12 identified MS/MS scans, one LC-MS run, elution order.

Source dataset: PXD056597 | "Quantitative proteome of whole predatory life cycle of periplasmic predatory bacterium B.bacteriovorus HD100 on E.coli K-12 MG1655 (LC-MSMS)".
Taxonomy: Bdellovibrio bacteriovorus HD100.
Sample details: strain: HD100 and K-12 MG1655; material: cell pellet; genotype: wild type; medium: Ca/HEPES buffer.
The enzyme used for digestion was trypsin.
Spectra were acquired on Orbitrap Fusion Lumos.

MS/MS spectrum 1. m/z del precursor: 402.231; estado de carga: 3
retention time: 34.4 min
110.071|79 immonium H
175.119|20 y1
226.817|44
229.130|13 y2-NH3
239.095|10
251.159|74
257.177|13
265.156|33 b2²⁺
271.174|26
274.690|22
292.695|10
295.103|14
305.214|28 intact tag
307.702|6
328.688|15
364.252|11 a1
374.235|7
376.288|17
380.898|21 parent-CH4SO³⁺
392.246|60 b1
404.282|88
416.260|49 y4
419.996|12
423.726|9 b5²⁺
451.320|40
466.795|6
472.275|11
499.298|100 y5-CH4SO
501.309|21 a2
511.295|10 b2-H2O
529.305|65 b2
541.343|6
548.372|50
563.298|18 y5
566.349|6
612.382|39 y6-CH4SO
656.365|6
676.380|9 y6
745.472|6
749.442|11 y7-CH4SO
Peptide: [+304.2071]-SHLM[+15.9949]GIAR - very high
PTMs: a TMTpro tag on the N-terminus and oxidation on M4
Elemental formula: C45[13C]7H90N14[15N]2O14S
Intensity explained: 55%
Protein: D-alanyl-D-alanine carboxypeptidease, putative (Bd1951, Q6MLQ6)
Residues: 244-251
Neutral mass: 1203.671 Da

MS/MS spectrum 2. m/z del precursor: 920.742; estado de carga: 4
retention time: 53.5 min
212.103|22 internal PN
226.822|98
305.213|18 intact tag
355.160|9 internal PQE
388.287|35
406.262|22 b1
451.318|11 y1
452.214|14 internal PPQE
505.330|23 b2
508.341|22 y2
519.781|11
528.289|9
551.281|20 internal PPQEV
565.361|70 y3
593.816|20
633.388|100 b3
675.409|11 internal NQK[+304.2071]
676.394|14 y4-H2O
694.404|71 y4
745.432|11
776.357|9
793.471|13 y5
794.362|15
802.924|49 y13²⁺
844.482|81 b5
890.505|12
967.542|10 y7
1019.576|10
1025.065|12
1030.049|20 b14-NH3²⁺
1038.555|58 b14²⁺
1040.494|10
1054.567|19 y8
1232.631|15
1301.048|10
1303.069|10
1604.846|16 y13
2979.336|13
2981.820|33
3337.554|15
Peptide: [+304.2071]-TVQPNPNMGSANQK[+304.2071]PPQEVSSSVEGGK[+304.2071] - high
PTMs: a TMTpro tag on the N-terminus, a TMTpro tag on K14 and a TMTpro tag on K27
Elemental formula: C138[13C]21H262N38[15N]6O52S
Intensity explained: 67%
Protein: DNA primase (dnaG, Q6MR58)
Residues: 450-476
Neutral mass: 3678.939 Da

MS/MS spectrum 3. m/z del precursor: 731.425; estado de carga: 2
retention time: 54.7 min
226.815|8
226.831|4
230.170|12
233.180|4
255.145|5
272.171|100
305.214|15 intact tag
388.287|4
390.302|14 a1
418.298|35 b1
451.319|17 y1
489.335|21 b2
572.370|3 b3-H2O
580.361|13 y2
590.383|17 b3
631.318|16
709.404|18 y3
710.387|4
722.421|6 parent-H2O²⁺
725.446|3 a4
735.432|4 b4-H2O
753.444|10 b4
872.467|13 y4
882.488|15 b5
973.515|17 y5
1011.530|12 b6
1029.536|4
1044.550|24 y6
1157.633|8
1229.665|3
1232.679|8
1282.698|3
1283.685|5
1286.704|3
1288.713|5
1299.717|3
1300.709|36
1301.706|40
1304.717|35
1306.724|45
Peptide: [+304.2071]-LATYEEK[+304.2071] - very high
PTMs: a TMTpro tag on the N-terminus and a TMTpro tag on K7
Elemental formula: C54[13C]14H110N10[15N]4O20
Intensity explained: 42%
Protein: HTH cro/C1-type domain-containing protein (Bd1749, Q6MM90)
Residues: 224-230
Neutral mass: 1460.835 Da

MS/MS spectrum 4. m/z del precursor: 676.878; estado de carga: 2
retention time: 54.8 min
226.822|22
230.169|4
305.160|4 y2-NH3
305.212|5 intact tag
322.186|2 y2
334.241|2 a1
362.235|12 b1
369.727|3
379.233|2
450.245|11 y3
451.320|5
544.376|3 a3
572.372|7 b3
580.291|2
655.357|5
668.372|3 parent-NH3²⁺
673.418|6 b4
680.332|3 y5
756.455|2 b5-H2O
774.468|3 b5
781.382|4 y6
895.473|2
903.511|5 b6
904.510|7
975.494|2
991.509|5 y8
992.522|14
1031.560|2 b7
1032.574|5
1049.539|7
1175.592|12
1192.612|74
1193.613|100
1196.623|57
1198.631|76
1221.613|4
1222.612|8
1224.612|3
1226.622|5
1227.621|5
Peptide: [+304.2071]-GPLTTEQFR - high
PTMs: a TMTpro tag on the N-terminus
Elemental formula: C54[13C]7H98N14[15N]2O18
Intensity explained: 16%
Protein: Efflux transporter (nolG, Q6MIU0)
Residues: 639-647
Neutral mass: 1351.741 Da

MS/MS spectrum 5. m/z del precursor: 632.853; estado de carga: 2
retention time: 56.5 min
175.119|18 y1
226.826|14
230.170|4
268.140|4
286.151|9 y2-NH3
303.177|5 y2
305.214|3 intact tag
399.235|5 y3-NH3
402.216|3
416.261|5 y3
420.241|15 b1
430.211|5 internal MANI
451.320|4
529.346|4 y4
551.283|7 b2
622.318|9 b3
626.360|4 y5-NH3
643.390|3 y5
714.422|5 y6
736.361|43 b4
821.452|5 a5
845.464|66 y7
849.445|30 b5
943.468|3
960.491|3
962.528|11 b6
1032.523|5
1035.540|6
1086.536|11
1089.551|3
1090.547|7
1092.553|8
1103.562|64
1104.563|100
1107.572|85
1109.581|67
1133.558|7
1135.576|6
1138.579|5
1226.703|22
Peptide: [+304.2071]-DMANIIQR - very high
PTMs: a TMTpro tag on the N-terminus
Elemental formula: C47[13C]7H94N14[15N]2O16S
Intensity explained: 37%
Protein: ATP-dependent 6-phosphofructokinase (pfkA, Q6MI00)
Residues: 63-70
Neutral mass: 1263.691 Da

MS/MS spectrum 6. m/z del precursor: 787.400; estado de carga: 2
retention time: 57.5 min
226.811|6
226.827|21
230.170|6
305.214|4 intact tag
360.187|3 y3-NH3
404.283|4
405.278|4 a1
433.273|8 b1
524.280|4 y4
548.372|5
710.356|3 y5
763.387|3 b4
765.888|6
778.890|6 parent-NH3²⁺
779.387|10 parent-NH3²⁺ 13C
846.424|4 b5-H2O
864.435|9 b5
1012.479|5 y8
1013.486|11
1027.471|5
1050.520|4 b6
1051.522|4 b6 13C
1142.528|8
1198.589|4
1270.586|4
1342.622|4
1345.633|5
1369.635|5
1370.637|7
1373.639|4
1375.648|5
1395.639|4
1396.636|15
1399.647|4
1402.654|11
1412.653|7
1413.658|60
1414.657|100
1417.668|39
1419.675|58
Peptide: [+304.2071]-QENSTWFTTR - high
PTMs: a TMTpro tag on the N-terminus
Elemental formula: C63[13C]7H105N17[15N]2O22
Intensity explained: 15%
Protein: DUF1585 domain-containing protein (Bd2532, Q6MK78)
Residues: 333-342
Neutral mass: 1572.785 Da

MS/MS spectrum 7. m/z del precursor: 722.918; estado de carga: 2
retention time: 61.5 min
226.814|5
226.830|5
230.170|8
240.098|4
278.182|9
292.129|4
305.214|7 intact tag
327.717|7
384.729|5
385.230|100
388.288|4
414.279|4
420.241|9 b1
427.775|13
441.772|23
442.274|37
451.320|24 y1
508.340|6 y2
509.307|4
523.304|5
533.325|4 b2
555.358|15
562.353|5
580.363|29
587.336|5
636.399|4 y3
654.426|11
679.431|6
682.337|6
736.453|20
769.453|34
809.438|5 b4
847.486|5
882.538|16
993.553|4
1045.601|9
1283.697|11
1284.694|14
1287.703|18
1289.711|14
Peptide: [+304.2071]-DLFEQGK[+304.2071] - high
PTMs: a TMTpro tag on the N-terminus and a TMTpro tag on K7
Elemental formula: C53[13C]14H107N11[15N]4O19
Intensity explained: 11%
Protein: ATP-dependent zinc metalloprotease FtsH 1 (ftsH1, Q6MLS7)
Residues: 246-252
Neutral mass: 1443.821 Da

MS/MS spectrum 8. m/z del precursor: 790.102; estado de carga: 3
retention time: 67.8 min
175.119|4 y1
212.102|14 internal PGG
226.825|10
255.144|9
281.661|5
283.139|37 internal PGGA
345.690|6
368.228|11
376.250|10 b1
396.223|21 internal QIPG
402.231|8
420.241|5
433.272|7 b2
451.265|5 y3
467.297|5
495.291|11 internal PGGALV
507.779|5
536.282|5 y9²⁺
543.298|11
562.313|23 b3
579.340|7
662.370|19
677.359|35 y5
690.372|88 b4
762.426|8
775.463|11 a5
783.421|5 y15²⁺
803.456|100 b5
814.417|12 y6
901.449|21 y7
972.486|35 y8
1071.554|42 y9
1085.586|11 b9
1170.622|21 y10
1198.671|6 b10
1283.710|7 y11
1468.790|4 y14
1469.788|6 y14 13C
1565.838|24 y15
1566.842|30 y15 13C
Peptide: [+304.2071]-AGEQIPGGALVVASHPEYIR - very high
PTMs: a TMTpro tag on the N-terminus
Elemental formula: C100[13C]7H171N27[15N]2O31
Intensity explained: 85%
Protein: Xaa-Pro aminopeptidase (pepP, Q6MR92)
Residues: 19-38
Neutral mass: 2367.284 Da

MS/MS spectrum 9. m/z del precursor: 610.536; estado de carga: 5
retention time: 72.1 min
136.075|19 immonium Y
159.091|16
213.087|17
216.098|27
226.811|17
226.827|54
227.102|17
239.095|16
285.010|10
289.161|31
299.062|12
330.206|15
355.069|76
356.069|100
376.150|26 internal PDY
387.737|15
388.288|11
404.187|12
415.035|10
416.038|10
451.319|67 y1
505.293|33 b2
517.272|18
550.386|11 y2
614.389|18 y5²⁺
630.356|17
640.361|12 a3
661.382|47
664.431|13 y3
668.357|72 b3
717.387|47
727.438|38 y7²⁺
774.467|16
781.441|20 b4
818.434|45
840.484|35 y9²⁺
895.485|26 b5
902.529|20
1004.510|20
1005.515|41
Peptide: [+304.2071]-AEYINPDYVPEPEK[+304.2071]MNVK[+304.2071] - very high
PTMs: a TMTpro tag on the N-terminus, a TMTpro tag on K14 and a TMTpro tag on K18
Elemental formula: C120[13C]21H221N25[15N]6O40S
Intensity explained: 35%
Protein: Citrate synthase (cit, Q6MK98)
Residues: 2-19
Neutral mass: 3047.644 Da

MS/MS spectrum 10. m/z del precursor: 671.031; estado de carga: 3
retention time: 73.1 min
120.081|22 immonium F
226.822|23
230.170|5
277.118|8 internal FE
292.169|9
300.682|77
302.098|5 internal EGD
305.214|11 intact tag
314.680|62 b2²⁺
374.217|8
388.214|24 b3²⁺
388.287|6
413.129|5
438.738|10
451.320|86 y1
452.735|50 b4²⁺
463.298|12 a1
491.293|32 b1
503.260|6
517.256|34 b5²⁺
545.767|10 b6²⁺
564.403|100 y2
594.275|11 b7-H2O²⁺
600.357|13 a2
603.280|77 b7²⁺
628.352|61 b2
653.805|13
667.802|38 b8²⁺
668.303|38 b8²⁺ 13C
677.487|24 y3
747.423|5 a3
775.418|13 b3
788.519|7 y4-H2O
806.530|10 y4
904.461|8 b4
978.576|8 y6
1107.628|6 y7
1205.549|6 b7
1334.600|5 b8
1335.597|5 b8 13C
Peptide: [+304.2071]-WHFEEGDEILK[+304.2071] - very high
PTMs: a TMTpro tag on the N-terminus and a TMTpro tag on K11
Elemental formula: C81[13C]14H141N17[15N]4O26
Intensity explained: 83%
Protein: Probable nicotinate-nucleotide pyrophosphorylase [carboxylating] (nadC, Q6MJL3)
Residues: 65-75
Neutral mass: 2010.071 Da

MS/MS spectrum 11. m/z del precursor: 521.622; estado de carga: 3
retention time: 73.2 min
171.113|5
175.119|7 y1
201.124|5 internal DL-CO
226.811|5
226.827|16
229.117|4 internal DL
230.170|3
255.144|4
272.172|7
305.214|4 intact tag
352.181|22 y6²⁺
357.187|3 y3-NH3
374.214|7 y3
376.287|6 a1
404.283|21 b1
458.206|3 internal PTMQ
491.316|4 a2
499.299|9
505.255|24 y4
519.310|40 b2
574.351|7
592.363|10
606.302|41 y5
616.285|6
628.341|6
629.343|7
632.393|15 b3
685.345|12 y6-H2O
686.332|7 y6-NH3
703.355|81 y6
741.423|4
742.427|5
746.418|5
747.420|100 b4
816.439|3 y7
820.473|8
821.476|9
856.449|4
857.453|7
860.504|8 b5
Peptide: [+304.2071]-VDLDLPTMQAR - very high
PTMs: a TMTpro tag on the N-terminus
Elemental formula: C61[13C]7H116N16[15N]2O21S
Intensity explained: 77%
Protein: Dihydrolipoyl dehydrogenase (lpdA, Q6MJP0)
Residues: 79-89
Neutral mass: 1561.844 Da
Apparently also in the isolation window: [+304.2071]-VSTLDLENLPR, charge 3, m/z 520.97; its peaks: y2 272.172, y4 499.299, b3 592.363, y5 628.341, y6 741.423, b5 820.473, y7 856.449

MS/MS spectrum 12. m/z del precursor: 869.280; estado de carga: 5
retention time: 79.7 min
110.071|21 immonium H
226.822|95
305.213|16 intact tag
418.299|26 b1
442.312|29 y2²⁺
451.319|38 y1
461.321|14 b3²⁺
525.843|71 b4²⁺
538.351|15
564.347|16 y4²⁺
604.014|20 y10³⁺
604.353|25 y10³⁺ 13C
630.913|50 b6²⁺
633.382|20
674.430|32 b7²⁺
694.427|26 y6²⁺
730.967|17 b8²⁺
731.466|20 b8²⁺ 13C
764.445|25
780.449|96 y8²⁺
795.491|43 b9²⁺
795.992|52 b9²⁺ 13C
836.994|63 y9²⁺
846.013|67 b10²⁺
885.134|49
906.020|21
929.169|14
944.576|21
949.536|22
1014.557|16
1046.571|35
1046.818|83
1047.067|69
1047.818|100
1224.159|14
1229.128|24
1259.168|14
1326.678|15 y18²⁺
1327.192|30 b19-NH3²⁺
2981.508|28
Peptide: [+304.2071]-IAK[+304.2071]EPISLETPVGEEEDSHLGDFIEDK[+304.2071]K[+304.2071] - very high
PTMs: a TMTpro tag on the N-terminus, a TMTpro tag on K3, a TMTpro tag on K27 and a TMTpro tag on K28
Elemental formula: C169[13C]28H317N37[15N]8O62
Intensity explained: 54%
Protein: RNA polymerase sigma factor SigA (rpoD, Q6MR57)
Residues: 496-523
Neutral mass: 4341.364 Da